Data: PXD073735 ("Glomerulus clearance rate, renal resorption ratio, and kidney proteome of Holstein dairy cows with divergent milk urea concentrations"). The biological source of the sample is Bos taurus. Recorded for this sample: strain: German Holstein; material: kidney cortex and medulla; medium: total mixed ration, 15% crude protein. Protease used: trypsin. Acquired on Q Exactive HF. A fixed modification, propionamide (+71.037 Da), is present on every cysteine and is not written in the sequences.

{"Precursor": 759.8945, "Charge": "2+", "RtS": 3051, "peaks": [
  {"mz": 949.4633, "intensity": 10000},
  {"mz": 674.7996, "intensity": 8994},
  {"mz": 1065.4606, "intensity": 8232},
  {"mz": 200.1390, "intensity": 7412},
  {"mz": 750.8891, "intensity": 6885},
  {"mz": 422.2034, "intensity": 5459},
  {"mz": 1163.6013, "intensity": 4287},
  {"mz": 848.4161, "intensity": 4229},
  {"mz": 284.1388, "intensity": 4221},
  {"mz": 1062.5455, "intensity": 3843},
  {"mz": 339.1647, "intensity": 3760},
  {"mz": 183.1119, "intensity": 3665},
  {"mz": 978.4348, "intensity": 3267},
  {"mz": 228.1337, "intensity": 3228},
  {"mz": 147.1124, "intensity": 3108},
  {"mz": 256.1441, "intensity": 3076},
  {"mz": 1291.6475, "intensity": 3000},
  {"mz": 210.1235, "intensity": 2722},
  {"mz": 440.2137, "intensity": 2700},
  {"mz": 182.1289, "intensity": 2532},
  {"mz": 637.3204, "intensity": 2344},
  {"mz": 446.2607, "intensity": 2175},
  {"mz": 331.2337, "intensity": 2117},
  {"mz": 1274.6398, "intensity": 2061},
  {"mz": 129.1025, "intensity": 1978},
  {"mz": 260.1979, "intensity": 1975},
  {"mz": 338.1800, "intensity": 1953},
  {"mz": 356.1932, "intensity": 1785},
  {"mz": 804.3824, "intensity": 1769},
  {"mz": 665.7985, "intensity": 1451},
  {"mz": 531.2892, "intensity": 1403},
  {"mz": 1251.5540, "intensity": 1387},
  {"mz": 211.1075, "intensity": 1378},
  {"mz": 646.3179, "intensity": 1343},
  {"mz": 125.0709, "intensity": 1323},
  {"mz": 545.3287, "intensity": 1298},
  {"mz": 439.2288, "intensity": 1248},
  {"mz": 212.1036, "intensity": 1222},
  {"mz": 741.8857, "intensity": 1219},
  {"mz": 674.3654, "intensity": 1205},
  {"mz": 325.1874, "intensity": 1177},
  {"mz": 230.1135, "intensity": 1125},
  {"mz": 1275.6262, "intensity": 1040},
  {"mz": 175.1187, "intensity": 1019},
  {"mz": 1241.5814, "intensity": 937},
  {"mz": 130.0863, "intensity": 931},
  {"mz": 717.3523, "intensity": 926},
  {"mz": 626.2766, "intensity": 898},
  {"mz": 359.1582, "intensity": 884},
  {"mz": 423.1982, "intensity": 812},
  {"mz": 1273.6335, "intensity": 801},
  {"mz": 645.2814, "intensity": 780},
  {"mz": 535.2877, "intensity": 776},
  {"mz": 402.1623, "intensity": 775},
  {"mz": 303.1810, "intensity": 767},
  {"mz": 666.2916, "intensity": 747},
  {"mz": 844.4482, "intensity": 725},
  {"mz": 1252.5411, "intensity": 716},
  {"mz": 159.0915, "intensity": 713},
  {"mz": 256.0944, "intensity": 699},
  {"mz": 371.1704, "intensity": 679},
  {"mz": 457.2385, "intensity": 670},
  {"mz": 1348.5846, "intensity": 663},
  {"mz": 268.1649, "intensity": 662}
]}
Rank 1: QVQTLTCEVDALK
Confidence: confident
Mods: only the fixed ones; Calculated mass: 1517.7759 Da; Mass error: -1.0 ppm; Bond coverage: 11 of 12; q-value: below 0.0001; Source protein: Vimentin (VIM, P48616); Order not fixed by the main ion series: Q1-V2
Ions assigned: [(129.1025, "y1-H2O"), (130.0863, "y1-NH3"), (147.1124, "y1"), (200.1390, "a2"), (210.1235, "b2-H2O"), (211.1075, "b2-NH3"), (212.1036, "int. QT-H2O"), (228.1337, "b2"), (230.1135, "int. QT"), (260.1979, "y2"), (331.2337, "y3"), (338.1800, "b3-H2O"), (339.1647, "b3-NH3"), (356.1932, "b3"), (439.2288, "b4-H2O"), (440.2137, "b4-NH3"), (446.2607, "y4"), (457.2385, "b4"), (545.3287, "y5"), (637.3204, "y11-H2O^2"), (674.3654, "y6"), (750.8891, "prec-H2O^2"), (848.4161, "y7"), (949.4633, "y8"), (1062.5455, "y9"), (1163.6013, "y10"), (1241.5814, "b11-H2O"), (1273.6335, "y11-H2O"), (1274.6398, "y11-NH3"), (1291.6475, "y11")]